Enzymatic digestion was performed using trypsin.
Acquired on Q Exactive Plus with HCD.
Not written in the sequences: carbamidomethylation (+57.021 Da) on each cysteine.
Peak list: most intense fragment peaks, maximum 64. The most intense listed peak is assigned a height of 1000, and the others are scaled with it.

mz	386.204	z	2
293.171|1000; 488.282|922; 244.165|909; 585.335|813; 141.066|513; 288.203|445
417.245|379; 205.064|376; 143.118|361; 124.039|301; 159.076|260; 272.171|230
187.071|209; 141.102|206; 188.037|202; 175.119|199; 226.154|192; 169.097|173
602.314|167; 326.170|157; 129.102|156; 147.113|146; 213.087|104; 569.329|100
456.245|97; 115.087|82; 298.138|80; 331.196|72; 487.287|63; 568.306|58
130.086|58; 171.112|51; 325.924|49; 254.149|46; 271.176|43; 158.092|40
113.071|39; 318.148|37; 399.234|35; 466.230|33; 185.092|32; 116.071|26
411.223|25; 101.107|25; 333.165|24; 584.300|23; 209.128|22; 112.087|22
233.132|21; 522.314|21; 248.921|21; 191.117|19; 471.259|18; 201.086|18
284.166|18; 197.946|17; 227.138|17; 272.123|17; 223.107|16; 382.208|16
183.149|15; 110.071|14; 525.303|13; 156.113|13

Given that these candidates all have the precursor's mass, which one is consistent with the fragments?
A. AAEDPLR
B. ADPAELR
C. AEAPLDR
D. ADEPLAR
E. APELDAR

B = ADPAELR. The b and y ion matches total 3 for A, 7 for B, 3 for C, 4 for D and 4 for E.

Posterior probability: 0.99
Peaks accounted for: 175.119 [y(1)] | 288.203 [y(2)] | 417.245 [y(3)] | 488.282 [y(4)] | 585.335 [y(5)] | 293.171 [y(5)^2+] | 187.071 [b(2)] | 158.092 [y(1)-17] | 271.176 [y(2)-17] | 399.234 [y(3)-18] | 471.259 [y(4)-17] | 568.306 [y(5)-17] | 284.166 [y(5)-18^2+] | 159.076 [a(2)] | 141.102 [int PA-28] | 169.097 [int PA] | 185.092 [int DP-28] | 201.086 [int AE] | 213.087 [int DP] | 298.138 [int PAE] | 411.223 [int PAEL] | 112.087 [immonium R-17]